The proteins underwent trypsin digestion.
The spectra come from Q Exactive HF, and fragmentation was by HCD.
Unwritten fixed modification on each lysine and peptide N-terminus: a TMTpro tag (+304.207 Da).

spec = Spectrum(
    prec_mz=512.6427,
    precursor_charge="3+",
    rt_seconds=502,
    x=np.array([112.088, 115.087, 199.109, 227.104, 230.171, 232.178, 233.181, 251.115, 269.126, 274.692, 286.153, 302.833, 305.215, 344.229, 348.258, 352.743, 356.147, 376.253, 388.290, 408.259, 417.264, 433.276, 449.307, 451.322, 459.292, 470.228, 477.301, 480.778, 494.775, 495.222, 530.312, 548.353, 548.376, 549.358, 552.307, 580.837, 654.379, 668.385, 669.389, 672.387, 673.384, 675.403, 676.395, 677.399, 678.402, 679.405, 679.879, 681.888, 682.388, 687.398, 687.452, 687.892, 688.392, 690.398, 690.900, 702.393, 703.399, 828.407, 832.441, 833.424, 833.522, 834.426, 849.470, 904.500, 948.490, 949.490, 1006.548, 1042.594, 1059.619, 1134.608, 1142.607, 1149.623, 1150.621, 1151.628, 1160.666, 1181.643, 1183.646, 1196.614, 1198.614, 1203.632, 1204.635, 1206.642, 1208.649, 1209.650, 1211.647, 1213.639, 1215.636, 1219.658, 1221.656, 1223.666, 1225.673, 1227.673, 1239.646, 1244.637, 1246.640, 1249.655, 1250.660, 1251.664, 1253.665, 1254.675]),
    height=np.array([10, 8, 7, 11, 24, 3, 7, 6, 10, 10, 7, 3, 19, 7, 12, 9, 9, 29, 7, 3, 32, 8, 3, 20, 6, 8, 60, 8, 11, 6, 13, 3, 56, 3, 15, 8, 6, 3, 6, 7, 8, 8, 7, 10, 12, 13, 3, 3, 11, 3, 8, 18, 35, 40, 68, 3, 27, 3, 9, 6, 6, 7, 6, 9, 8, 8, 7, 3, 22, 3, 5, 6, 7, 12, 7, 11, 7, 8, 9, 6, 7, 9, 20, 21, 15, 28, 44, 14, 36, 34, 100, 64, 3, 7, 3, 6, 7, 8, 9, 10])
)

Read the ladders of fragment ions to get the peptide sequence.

Precursor: m/z 512.6427; charge: 3+; neutral mass: 1534.906 Da.

From a start of water plus a proton (19.018), the y ions read from the C-terminal end:
y1 451.322: +432.304 = K(+304.21)
y2 548.376: +97.054 = P
y4 833.522: +285.146 = a gap that fits E + R, or V + W (order open)
y6 1059.619: +226.097 = a gap that fits E + P (order open)
y7 1160.666: +101.047 = T
From the final y ion to the whole peptide (MH+): 375.25 = A with the terminal +304.21

Beginning at a proton (1.007), read the b ions from the N-terminus:
b1 376.253: +375.246 = A with the terminal +304.21
b2 477.301: +101.048 = T
b4 703.399: +226.098 = a gap that fits E + P (order open)
b5 832.441: +129.042 = E
Mass difference, last b ion to MH+ minus H2O: 685.46 = residues left unassigned

Joining the ladders at b 832.441 and y 548.376: 156.10 = R

These singly charged ions give only part of the sequence: AT{226.098}ERPK.

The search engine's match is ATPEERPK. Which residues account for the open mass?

PE accounts for the 226.098 gap (calc. 226.095).
Calculated mass 1534.896 Da; observed 1534.906 Da.

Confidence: 99%
Marked peaks: {"b2": 477.301, "y2": 548.376, "y4(2+)": 417.264, "b1": 376.253, "b4": 703.399, "y6": 1059.619, "y1": 451.322, "cleaved tag": 305.215, "y6(2+)": 530.312, "a1": 348.258, "b6(2+)": 494.775, "immonium R-17": 112.088, "y2(2+)": 274.692, "y3(2+)": 352.743, "int(PEE)": 356.147, "b5": 832.441, "a4": 675.403, "y7(2+)": 580.837, "y3-17": 687.452, "y3-17(2+)": 344.229, "y7": 1160.666, "y4": 833.522, "b2-18": 459.292, "a2": 449.307, "y6-17": 1042.594, "y4-18(2+)": 408.259}